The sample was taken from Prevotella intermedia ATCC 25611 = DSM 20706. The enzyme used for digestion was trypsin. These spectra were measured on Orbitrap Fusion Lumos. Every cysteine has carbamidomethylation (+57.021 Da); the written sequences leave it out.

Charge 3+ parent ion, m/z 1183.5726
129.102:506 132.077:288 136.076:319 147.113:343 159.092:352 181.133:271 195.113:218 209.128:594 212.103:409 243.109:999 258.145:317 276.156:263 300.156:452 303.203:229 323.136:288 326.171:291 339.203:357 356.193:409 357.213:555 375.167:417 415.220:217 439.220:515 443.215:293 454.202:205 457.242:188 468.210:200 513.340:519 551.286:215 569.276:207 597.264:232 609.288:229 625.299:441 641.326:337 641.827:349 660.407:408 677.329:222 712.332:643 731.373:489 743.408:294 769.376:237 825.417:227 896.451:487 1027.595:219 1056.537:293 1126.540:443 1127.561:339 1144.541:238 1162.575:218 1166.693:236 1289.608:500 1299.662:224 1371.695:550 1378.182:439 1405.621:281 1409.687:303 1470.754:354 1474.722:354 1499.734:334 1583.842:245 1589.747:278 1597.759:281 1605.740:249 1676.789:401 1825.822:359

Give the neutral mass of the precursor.
Neutral mass: 3547.696 Da; formula: (m/z − 1.00728) × 3.

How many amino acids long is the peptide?
Length: 31 residues.

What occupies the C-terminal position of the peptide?
K = lysine.

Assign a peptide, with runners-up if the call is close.
KVEPNYPVEATAAEIM(+15.99)LSDGKYTEALSWYEK
Estimated probability: 99%
Runners-up: none found

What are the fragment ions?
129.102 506 y1-H2O
132.077 288 ?
136.076 319 Imm-Y
147.113 343 y1
159.092 352 Imm-W
181.133 271 ?
195.113 218 ?
209.128 594 ?
212.103 409 PN internal
243.109 999 ?
258.145 317 y2-H2O
276.156 263 y2
300.156 452 VEA internal
303.203 229 ?
323.136 288 ?
326.171 291 VEP internal
339.203 357 b3-H2O
356.193 409 ?
357.213 555 b3
375.167 417 PNY internal
415.220 217 TEAL internal
439.220 515 y3
443.215 293 ?
454.202 205 ?
457.242 188 ?
468.210 200 ?
513.340 519 ?
551.286 215 b5-NH3
569.276 207 ?
597.264 232 ?
609.288 229 ?
625.299 441 y4
641.326 337 b12-H2O++
641.827 349 b12-NH3++
660.407 408 ?
677.329 222 ?
712.332 643 y5
731.373 489 b6
743.408 294 ?
769.376 237 ?
825.417 227 y6
896.451 487 y7
1027.595 219 ?
1056.537 293 b9
1126.540 443 y9
1127.561 339 b10
1144.541 238 ?
1162.575 218 ?
1166.693 236 ?
1289.608 500 y10
1299.662 224 b12
1371.695 550 ?
1378.182 439 ?
1405.621 281 ?
1409.687 303 y25++
1470.754 354 ?
1474.722 354 y12
1499.734 334 b14
1583.842 245 ?
1589.747 278 y13
1597.759 281 ?
1605.740 249 ?
1676.789 401 y14
1825.822 359 ?

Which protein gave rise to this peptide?
Tetratricopeptide repeat protein (CUC04_04770, A0A2G9IG65), residues 164 to 194 (not unique: other genes encoding it, 9).